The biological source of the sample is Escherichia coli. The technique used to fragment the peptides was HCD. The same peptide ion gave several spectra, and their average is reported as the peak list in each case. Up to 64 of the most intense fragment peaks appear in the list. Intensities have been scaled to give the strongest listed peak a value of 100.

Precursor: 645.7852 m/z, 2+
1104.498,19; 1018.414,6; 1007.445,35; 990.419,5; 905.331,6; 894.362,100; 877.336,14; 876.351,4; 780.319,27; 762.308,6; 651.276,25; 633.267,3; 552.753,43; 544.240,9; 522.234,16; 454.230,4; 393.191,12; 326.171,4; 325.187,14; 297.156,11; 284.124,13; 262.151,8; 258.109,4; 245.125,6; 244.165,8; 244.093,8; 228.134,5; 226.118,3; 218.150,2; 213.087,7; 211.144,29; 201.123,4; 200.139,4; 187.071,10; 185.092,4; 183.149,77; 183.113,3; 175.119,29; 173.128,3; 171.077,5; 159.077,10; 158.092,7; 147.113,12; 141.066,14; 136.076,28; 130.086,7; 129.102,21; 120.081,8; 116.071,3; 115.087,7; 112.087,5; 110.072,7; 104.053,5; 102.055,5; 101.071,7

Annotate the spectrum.
m/z 175.119: y1
m/z 262.151: y2
m/z 393.191: y3
m/z 522.234: y4
m/z 651.276: y5
m/z 780.319: y6
m/z 894.362: y7
m/z 1007.445: y8
m/z 1104.498: y9
m/z 552.753: y9^2
m/z 187.071: b2
m/z 284.124: b3
m/z 158.092: y1-NH3
m/z 245.125: y2-NH3
m/z 633.267: y5-H2O
m/z 762.308: y6-H2O
m/z 876.351: y7-H2O
m/z 877.336: y7-NH3
m/z 990.419: y8-NH3
m/z 544.240: y9-NH3^2
m/z 159.077: a2
m/z 183.149: internal PL-CO
m/z 185.092: internal DP-CO
m/z 200.139: internal LN-CO
m/z 211.144: internal PL
m/z 213.087: internal DP
m/z 228.134: internal LN
m/z 244.093: internal NE
m/z 325.187: internal PLN
m/z 326.171: internal DPL
m/z 454.230: internal PLNE
m/z 102.055: immonium E
m/z 104.053: immonium M
m/z 112.087: immonium R-NH3

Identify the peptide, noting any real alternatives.
- ADPLNEEEMSR: very high, 99%

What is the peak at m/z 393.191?
The peak at m/z 393.191 is the ion y3, which here means the last 3 residues (MSR), charge 1+.

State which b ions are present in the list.
b2 and b3.

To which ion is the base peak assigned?
The signal at m/z 894.362 is annotated y7: the last 7 residues (NEEEMSR), charge 1+.